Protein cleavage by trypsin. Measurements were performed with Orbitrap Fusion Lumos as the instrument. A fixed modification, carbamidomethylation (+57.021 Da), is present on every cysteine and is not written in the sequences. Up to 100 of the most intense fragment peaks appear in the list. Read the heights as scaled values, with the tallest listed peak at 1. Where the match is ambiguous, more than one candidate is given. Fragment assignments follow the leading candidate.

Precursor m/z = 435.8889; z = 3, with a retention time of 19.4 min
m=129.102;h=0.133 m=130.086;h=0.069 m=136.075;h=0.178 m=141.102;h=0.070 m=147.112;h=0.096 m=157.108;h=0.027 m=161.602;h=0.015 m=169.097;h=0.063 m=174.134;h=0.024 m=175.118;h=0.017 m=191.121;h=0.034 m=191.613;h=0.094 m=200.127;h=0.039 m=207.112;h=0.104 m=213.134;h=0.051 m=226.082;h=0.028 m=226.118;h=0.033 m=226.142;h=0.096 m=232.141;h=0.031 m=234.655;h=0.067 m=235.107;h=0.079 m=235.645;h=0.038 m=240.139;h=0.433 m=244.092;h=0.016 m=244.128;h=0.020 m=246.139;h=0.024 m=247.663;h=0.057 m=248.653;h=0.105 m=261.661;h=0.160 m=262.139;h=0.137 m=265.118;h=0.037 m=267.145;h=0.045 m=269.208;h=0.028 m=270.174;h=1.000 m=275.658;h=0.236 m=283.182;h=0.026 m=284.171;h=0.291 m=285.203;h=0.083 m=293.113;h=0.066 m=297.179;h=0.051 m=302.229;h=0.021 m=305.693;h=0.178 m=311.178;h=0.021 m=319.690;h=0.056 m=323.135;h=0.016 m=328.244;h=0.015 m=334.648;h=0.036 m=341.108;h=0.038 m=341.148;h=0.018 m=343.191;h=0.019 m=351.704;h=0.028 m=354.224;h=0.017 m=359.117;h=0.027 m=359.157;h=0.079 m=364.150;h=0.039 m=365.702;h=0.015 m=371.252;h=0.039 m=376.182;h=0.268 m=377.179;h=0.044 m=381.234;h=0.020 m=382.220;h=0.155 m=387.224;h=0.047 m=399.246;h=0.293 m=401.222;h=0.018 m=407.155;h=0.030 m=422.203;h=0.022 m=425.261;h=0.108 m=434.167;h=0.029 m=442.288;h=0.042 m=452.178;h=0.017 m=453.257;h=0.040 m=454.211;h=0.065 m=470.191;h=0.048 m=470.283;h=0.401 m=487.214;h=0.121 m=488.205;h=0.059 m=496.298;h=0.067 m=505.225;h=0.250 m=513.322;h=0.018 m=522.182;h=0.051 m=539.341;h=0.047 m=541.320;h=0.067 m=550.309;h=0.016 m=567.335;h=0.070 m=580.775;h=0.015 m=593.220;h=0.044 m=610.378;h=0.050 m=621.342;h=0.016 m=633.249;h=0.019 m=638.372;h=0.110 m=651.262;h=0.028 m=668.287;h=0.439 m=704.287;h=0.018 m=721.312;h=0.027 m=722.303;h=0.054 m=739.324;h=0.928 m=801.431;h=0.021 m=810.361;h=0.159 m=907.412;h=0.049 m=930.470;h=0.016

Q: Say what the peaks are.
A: y6 = 739.324 | y5 = 668.287 | b4-NH3²⁺ = 240.139 | b3 = 399.246 | b5²⁺ = 284.171 | y3 = 376.182 | y4 = 505.225 | b5-NH3²⁺ = 275.658 | imm. Y = 136.075 | y7 = 810.361 | b3-NH3 = 382.220 | y2 = 262.139 | y1-H2O = 129.102 | y4-H2O = 487.214 | b6 = 638.372 | b4²⁺ = 248.653 | int. AY-CO = 207.112 | y1 = 147.112 | b3-NH3²⁺ = 191.613 | b2 = 285.203 | int. AY = 235.107 | y3-NH3 = 359.157 | b5 = 567.335 | int. PA-CO = 141.102 | y1-NH3 = 130.086 | b4 = 496.298 | int. YE = 293.113 | y8²⁺ = 454.211 | int. PA = 169.097 | b6²⁺ = 319.690 | y6-NH3 = 722.303 | int. YEND = 522.182 | a6 = 610.378 | y8 = 907.412 | a5 = 539.341 | b3²⁺ = 200.127 | int. AYE = 364.150 | a3 = 371.252 | int. END-H2O = 341.108 | int. YE-CO = 265.118 | y5²⁺ = 334.648 | b3-H2O²⁺ = 191.121 | int. YEN = 407.155 | int. EN-H2O = 226.082 | y5-NH3 = 651.262 | int. END = 359.117 | y6-H2O = 721.312 | b6-NH3²⁺ = 311.178 | b7 = 801.431 | y2-H2O = 244.128 | b3-H2O = 381.234 | b7²⁺ = 401.222 | b5-NH3 = 550.309 | b8 = 930.470 | b6-NH3 = 621.342 | int. EN = 244.092

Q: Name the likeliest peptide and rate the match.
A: RKNPAAYENDK (confidence 99%)

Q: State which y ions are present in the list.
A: y1, y2, y3, y4, y5, y6, y7 and y8.

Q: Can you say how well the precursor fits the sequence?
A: -1.9 ppm, based on a calculated m/z of 435.8897.

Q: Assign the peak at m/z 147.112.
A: The peak at m/z 147.112 is assigned to y1, which represents the last residue (K), charge 1+.